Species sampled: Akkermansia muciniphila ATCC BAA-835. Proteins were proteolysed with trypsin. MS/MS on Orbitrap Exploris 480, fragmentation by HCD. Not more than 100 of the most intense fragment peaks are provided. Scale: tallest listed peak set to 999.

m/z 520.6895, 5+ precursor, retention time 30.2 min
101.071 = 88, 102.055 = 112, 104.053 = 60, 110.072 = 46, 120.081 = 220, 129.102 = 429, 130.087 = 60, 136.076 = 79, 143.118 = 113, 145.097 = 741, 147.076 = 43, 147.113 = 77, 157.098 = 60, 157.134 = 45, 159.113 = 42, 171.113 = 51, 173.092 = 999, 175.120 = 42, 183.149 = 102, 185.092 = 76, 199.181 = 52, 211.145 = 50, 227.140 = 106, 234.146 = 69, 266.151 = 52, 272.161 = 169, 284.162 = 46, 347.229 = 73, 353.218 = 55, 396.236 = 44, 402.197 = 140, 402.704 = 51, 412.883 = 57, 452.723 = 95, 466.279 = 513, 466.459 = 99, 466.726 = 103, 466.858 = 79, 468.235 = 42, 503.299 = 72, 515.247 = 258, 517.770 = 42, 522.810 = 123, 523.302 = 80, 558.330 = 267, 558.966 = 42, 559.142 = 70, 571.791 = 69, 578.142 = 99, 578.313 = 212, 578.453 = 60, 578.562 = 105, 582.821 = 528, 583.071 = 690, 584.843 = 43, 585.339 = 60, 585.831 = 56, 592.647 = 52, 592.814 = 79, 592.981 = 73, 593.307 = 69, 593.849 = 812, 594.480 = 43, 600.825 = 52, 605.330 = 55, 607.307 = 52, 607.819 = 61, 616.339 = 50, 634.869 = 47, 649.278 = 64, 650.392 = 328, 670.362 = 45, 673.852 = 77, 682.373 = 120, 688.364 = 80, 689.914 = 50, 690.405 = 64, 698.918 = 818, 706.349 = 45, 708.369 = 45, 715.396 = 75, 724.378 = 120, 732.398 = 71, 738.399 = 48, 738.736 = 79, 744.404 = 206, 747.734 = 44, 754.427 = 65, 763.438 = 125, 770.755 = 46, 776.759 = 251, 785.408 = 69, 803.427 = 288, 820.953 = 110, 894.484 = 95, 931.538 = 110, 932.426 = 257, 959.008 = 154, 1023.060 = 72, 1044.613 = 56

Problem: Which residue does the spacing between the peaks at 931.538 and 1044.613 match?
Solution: The gap comes to 113.075. The residue that fits is leucine or isoleucine (L/I), residue mass 113.084.

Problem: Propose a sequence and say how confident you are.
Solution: TAVPSVKEFDEPLAALKANRDLSK [0.99]

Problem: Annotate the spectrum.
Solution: 102.055 (imm. E); 120.081 (imm. F); 129.102 (y1-H2O+); 130.087 (y1-NH3+); 143.118 (internal AV-CO); 145.097 (a2+); 147.113 (y1+); 157.098 (internal PS-CO); 171.113 (internal AV); 173.092 (b2+); 183.149 (internal PL-CO); 185.092 (internal PS); 211.145 (internal PL); 234.146 (y2+); 266.151 (internal VPS-H2O); 272.161 (b3+); 284.162 (internal VPS); 347.229 (y3+); 353.218 (internal PLAA); 396.236 (y11+++); 466.459 (y21^5); 522.810 (y9++); 558.330 (y10++); 584.843 (y11-H2O++); 585.339 (y11-NH3++); 593.849 (y11++); 650.392 (y12++); 682.373 (y18+++); 688.364 (internal PSVKEF); 689.914 (y13-H2O++); 690.405 (y13-NH3++); 698.918 (y13++); 715.396 (y19+++); 732.398 (y6+); 744.404 (y20+++); 754.427 (y14-H2O++); 763.438 (y14++); 776.759 (y21+++); 820.953 (y15++); 894.484 (y16++); 931.538 (y8+); 959.008 (y17++); 1023.060 (y18++); 1044.613 (y9+)